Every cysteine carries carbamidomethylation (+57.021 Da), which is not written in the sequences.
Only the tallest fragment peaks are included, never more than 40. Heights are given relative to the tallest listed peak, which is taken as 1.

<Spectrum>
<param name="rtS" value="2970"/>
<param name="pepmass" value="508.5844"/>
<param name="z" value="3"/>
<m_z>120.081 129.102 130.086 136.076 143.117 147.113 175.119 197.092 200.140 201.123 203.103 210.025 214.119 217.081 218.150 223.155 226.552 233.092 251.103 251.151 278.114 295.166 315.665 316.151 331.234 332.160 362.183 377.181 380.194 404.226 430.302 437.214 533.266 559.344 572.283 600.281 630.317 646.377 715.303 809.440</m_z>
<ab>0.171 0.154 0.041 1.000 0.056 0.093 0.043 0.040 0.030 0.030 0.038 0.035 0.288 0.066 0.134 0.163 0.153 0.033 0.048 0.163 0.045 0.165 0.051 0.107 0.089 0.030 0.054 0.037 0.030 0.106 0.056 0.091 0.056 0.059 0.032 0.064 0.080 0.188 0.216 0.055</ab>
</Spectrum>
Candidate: HIEGYDYSEVIAK 99%
Modified residues: none
Elemental formula: C69H102N16O23
Theoretical neutral mass: 1522.7304 Da
Precursor error: +0.7 ppm
Backbone bonds with an ion: 11 of 12
Taxon: Fervidobacterium changbaicum
Identified fragments:
| m/z | ion |
|---|---|
| 147.113 | y1 |
| 218.150 | y2 |
| 331.234 | y3 |
| 430.302 | y4 |
| 559.344 | y5 |
| 646.377 | y6 |
| 809.440 | y7 |
| 251.151 | b2 |
| 380.194 | b3 |
| 437.214 | b4 |
| 600.281 | b5 |
| 715.303 | b6 |
| 129.102 | y1-H2O |
| 130.086 | y1-NH3 |
| 200.140 | y2-H2O |
| 201.123 | y2-NH3 |
| 362.183 | b3-H2O |
| 223.155 | a2 |
| 572.283 | a5 |
| 217.081 | internal SE |
| 233.092 | internal YS-H2O |
| 251.103 | internal YS |
| 316.151 | internal SEV |
| 136.076 | imm(Y) |

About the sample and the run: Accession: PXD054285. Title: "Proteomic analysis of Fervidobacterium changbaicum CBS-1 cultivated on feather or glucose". The sample originates from Fervidobacterium changbaicum. Conditions of this sample: strain: CBS-1; genome: CP026721. The peptides result from digestion with trypsin. What were the spectra measured on? Orbitrap Exploris 480.